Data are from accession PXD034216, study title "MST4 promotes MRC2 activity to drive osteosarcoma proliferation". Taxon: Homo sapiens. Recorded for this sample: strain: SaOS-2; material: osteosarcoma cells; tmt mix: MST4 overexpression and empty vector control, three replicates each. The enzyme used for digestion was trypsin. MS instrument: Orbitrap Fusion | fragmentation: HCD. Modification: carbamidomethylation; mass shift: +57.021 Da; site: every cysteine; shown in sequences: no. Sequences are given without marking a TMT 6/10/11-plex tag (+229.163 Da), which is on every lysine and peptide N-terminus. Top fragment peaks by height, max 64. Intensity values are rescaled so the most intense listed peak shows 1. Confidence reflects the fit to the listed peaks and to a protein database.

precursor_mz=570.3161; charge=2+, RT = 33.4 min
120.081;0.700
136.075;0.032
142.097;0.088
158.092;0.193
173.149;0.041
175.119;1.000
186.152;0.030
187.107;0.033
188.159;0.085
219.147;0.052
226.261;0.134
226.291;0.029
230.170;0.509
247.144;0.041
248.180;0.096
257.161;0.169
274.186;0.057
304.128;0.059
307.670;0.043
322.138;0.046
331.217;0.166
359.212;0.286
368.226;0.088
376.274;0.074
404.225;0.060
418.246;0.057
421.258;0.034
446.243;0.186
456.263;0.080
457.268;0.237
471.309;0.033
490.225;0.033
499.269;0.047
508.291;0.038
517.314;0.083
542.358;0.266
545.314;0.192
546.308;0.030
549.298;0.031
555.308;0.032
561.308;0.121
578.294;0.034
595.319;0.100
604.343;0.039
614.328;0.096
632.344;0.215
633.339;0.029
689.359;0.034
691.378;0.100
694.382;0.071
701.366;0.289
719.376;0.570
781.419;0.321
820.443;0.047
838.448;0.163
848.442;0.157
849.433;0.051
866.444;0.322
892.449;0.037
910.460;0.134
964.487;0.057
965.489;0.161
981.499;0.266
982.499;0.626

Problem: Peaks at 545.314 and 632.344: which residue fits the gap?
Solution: Between the peaks lies a gap of 87.030, matching serine (S), for which the residue mass is 87.032.

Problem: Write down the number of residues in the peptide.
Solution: 8 amino acid residues.

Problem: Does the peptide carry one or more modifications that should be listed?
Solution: Modifications to report: none.

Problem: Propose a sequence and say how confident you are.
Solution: ESVSSFVR (confidence 99%)

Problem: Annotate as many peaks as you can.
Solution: 175.119 y1; 274.186 y2; 421.258 y3; 508.291 y4; 595.319 y5; 694.382 y6; 781.419 y7; 359.212 b1; 446.243 b2; 545.314 b3; 632.344 b4; 719.376 b5; 866.444 b6; 158.092 y1-NH3; 257.161 y2-NH3; 404.225 y3-NH3; 578.294 y5-NH3; 614.328 b4-H2O; 701.366 b5-H2O; 331.217 a1; 418.246 a2; 517.314 a3; 691.378 a5; 838.448 a6; 561.308 precursor-H2O^2+; 187.107 internal SV; 219.147 internal FV-CO; 247.144 internal FV; 304.128 internal SSF-H2O; 322.138 internal SSF; 120.081 immonium F; 230.170 tag ion